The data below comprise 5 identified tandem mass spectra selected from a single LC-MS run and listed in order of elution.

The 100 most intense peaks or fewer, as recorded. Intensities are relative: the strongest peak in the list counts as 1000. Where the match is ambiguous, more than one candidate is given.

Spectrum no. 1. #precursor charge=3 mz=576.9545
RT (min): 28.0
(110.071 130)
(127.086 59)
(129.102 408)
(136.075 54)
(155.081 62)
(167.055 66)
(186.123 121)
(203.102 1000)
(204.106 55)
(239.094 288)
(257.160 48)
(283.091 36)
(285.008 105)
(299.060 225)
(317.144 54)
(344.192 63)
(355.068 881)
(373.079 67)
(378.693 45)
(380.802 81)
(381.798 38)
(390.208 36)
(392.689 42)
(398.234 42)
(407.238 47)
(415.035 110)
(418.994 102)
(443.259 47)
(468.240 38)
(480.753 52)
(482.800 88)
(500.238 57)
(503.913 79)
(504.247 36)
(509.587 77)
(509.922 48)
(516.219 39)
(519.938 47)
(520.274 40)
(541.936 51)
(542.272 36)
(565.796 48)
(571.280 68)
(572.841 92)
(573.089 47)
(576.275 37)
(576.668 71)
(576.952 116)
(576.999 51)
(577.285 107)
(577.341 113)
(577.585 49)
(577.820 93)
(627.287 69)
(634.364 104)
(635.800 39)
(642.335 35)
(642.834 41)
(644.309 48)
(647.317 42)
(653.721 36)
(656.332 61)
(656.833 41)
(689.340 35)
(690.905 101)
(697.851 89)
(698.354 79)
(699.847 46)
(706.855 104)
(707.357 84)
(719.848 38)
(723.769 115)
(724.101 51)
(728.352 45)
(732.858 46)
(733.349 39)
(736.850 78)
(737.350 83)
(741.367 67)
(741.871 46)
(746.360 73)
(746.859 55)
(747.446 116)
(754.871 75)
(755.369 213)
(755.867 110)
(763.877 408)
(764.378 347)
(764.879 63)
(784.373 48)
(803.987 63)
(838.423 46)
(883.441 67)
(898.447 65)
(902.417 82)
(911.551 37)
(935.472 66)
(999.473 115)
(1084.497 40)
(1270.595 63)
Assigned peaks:
203.10	y2
317.14	y3
736.85	y13^2+
257.16	b3
344.19	b4
443.26	b5
647.32	b7
784.37	b8
392.69	b8^2+
883.44	b9
656.33	b12^2+
706.86	b13^2+
763.88	b14^2+
565.80	b11-H2O^2+
697.85	b13-H2O^2+
754.87	b14-H2O^2+
755.37	b14-NH3^2+
571.28	precursor-NH3^3+
576.95	precursor^3+
468.24	CHVK internal
516.22	HYTN internal
110.07	imm. H
136.08	imm. Y
204.11	y2 13C
577.29	precursor^3+ 13C
656.83	b12^2+ 13C
698.35	b13-H2O^2+ 13C
707.36	b13^2+ 13C
737.35	y13^2+ 13C
755.87	b14-NH3^2+ 13C
764.38	b14^2+ 13C
764.88	b14^2+ 13C2
Assignment: AGKSVTCHVKHYTNPS
Match confidence: very strong, 99%
Close rivals: none
Modified residues: none
Chemical formula: C74H117N23O23S
Cleavages seen: 9 of 15
Precursor neutral mass: 1727.842 Da

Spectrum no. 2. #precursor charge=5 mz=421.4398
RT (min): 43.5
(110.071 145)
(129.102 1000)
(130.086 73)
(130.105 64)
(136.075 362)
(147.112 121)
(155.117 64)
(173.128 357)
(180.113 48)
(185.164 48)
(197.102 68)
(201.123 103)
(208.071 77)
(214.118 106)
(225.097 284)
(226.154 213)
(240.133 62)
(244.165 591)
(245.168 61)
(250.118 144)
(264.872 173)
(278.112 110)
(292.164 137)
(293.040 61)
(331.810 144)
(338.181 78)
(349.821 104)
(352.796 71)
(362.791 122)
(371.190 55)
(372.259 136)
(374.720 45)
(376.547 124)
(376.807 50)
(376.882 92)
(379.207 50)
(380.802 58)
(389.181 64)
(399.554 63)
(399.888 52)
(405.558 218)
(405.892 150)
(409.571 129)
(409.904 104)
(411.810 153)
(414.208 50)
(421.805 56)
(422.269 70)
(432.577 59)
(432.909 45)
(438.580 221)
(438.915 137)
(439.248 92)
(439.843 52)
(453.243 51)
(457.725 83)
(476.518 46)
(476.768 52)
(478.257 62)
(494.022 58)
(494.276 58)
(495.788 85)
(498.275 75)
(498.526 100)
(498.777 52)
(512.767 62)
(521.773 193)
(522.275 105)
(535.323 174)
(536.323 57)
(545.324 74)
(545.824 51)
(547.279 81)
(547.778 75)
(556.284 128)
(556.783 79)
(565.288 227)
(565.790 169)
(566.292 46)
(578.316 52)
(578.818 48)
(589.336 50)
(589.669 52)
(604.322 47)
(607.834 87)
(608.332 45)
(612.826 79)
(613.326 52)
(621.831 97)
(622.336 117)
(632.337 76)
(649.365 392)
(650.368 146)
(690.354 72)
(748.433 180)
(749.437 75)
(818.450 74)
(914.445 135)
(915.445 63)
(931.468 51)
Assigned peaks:
147.11	y1
244.17	y2
372.26	y3
535.32	y4
649.37	y5
748.43	y6
374.72	y6^2+
589.34	y14^3+
201.12	b2
338.18	b3
578.32	b9^2+
621.83	b10^2+
129.10	y1-H2O
130.09	y1-NH3
226.15	y2-H2O
632.34	y5-NH3
818.45	y13-NH3^2+
612.83	b10-H2O^2+
173.13	a2
110.07	imm. H
136.08	imm. Y
130.11	y1-H2O 13C
245.17	y2 13C
536.32	y4 13C
578.82	b9^2+ 13C
589.67	y14^3+ 13C
613.33	b10-H2O^2+ 13C
622.34	b10^2+ 13C
650.37	y5 13C
749.44	y6 13C
Assignment: LSHLRQYEKSIVNYKPK
Match confidence: strong, 90%
Close rivals: none
Modified residues: none
Chemical formula: C96H155N27O26
Cleavages seen: 10 of 16
Precursor neutral mass: 2102.163 Da

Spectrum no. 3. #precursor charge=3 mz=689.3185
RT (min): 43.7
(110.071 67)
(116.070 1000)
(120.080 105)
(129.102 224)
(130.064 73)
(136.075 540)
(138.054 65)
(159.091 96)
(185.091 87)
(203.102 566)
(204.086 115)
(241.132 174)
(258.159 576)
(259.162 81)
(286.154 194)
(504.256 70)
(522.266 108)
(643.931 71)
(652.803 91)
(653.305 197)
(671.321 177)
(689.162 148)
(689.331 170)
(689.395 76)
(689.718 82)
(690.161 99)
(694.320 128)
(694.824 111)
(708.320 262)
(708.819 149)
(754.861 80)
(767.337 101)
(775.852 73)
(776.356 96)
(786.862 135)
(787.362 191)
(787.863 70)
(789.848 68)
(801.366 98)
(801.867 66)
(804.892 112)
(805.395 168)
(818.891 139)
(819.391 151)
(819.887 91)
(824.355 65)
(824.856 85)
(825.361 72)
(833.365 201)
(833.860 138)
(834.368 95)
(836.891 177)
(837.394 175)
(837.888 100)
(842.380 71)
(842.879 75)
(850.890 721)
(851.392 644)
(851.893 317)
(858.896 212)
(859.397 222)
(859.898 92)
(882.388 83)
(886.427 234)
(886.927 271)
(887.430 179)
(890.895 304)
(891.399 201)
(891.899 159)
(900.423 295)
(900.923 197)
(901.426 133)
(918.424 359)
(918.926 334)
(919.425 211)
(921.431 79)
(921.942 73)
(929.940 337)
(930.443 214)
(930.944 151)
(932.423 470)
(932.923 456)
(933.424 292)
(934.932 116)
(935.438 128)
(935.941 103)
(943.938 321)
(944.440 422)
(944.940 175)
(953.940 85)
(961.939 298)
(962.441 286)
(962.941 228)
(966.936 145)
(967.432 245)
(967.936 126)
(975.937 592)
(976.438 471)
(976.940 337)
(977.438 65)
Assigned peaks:
116.07	y1
203.10	y2
890.90	y15^2+
286.15	b2
786.86	b13^2+
850.89	b14^2+
932.42	b15^2+
975.94	b16^2+
185.09	y2-H2O
833.37	y14-H2O^2+
858.90	y15-CH4SO^2+
882.39	y15-NH3^2+
966.94	b16-H2O^2+
967.43	b16-NH3^2+
258.16	a2
136.08	imm. Y
159.09	imm. W
259.16	a2 13C
787.36	b13^2+ 13C
787.86	b13^2+ 13C2
833.86	y14-H2O^2+ 13C
834.37	y14-H2O^2+ 13C2
851.39	b14^2+ 13C
851.89	b14^2+ 13C2
859.40	y15-CH4SO^2+ 13C
859.90	y15-CH4SO^2+ 13C2
891.40	y15^2+ 13C
891.90	y15^2+ 13C2
932.92	b15^2+ 13C
933.42	b15^2+ 13C2
967.94	b16-NH3^2+ 13C
976.44	b16^2+ 13C
976.94	b16^2+ 13C2
977.44	b16^2+ 13C3
Assignment: WVPERAESRAM(+15.99)ENQYSP
Match confidence: strong, 90%
Close rivals: none
Modified residues: oxidation on M11
Chemical formula: C88H132N26O30S
Cleavages seen: 5 of 16
Precursor neutral mass: 2064.934 Da

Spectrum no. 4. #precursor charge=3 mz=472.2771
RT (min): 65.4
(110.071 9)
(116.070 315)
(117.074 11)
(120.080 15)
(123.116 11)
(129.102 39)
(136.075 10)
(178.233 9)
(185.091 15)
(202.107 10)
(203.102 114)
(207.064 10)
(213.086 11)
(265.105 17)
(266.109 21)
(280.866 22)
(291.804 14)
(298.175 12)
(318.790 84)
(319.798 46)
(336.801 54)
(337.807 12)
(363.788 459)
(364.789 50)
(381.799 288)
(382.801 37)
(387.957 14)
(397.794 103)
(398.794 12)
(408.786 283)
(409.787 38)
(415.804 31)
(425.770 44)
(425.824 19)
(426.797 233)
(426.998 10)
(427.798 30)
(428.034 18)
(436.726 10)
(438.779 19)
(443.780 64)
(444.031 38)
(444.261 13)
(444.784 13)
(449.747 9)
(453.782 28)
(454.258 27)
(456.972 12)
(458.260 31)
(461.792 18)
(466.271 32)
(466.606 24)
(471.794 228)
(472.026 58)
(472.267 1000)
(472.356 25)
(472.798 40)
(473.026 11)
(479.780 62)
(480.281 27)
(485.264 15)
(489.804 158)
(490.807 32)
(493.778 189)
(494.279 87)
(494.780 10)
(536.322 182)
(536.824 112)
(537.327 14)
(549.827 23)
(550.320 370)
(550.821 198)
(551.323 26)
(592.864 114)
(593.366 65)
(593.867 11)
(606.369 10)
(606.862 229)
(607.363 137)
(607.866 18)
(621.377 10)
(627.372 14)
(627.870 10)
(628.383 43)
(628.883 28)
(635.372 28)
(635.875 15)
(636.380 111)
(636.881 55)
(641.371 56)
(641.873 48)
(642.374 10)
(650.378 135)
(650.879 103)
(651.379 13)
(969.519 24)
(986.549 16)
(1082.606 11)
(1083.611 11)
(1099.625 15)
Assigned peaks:
116.07	y1
203.10	y2
458.26	b8^2+
986.55	b9
493.78	b9^2+
1099.63	b10
550.32	b10^2+
606.86	b11^2+
650.38	b12^2+
185.09	y2-H2O
298.18	y3-H2O
449.75	b8-NH3^2+
969.52	b9-NH3
485.26	b9-NH3^2+
1082.61	b10-NH3
641.37	b12-H2O^2+
466.27	precursor-H2O^3+
136.08	imm. Y
117.07	y1 13C
466.61	precursor-H2O^3+ 13C
494.28	b9^2+ 13C
494.78	b9^2+ 13C2
550.82	b10^2+ 13C
551.32	b10^2+ 13C2
607.36	b11^2+ 13C
607.87	b11^2+ 13C2
641.87	b12-H2O^2+ 13C
642.37	b12-H2O^2+ 13C2
650.88	b12^2+ 13C
651.38	b12^2+ 13C2
1083.61	b10-NH3 13C
Assignment: GPRRYTIAALLSP
Match confidence: strong, 90%
Close rivals: none
Modified residues: none
Chemical formula: C64H107N19O17
Cleavages seen: 5 of 12
Precursor neutral mass: 1413.809 Da

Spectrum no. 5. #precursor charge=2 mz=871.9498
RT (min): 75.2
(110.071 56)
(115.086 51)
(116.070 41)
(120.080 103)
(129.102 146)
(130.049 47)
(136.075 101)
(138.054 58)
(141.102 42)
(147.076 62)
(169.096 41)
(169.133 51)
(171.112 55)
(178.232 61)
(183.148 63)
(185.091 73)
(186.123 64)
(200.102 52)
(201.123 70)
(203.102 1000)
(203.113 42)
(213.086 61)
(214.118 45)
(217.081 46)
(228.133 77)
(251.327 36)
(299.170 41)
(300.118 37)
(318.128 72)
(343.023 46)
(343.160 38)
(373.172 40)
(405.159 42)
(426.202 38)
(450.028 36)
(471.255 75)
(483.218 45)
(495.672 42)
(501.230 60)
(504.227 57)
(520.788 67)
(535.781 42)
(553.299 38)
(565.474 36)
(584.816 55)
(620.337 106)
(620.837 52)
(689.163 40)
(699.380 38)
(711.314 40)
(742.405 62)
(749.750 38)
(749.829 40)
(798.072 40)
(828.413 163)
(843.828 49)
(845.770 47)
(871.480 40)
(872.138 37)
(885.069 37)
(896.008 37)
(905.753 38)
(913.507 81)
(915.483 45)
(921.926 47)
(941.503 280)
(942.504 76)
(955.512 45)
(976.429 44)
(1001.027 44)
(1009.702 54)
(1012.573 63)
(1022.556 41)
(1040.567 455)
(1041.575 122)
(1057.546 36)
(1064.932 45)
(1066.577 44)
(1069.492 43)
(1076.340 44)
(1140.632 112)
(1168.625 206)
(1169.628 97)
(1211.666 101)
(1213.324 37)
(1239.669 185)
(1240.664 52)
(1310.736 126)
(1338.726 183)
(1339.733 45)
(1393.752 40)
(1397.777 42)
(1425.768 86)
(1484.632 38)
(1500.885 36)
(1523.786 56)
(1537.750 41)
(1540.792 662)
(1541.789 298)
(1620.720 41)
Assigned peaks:
203.10	y2
318.13	y3
405.16	y4
504.23	y5
915.48	y9
214.12	b2
343.16	b3
699.38	b6
828.41	b7
941.50	b8
471.26	b8^2+
1040.57	b9
520.79	b9^2+
1168.63	b10
584.82	b10^2+
1239.67	b11
620.34	b11^2+
1338.73	b12
1425.77	b13
1540.79	b14
185.09	y2-H2O
300.12	y3-H2O
1022.56	b9-H2O
186.12	a2
913.51	a8
1012.57	a9
1140.63	a10
1211.67	a11
1310.74	a12
1397.78	a13
171.11	AV internal
200.10	QA internal
201.12	LS internal
213.09	DP internal
217.08	SE internal
228.13	VQ internal
299.17	VQA internal
373.17	AVSD internal
620.84	b11^2+ 13C
942.50	b8 13C
1041.58	b9 13C
1169.63	b10 13C
1240.66	b11 13C
1339.73	b12 13C
1541.79	b14 13C
Assignment: NVERLSELVQAVSDPS
Match confidence: very strong, 99%
Close rivals: none
Modified residues: none
Chemical formula: C73H123N21O28
Cleavages seen: 11 of 15
Precursor neutral mass: 1741.885 Da

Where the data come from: Sample from Homo sapiens. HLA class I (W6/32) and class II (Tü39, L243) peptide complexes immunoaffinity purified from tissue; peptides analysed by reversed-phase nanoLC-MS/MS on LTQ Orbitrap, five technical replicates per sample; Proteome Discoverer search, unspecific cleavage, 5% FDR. Conditions of this sample: material: tumor tissue; clinical group: clear cell renal cell carcinoma; extract: HLA class II peptides (Tü39 and L243 immunoprecipitation). Measurement was carried out with no protease digestion. The mass spectrometer used was LTQ Orbitrap, with HCD as the fragmentation method.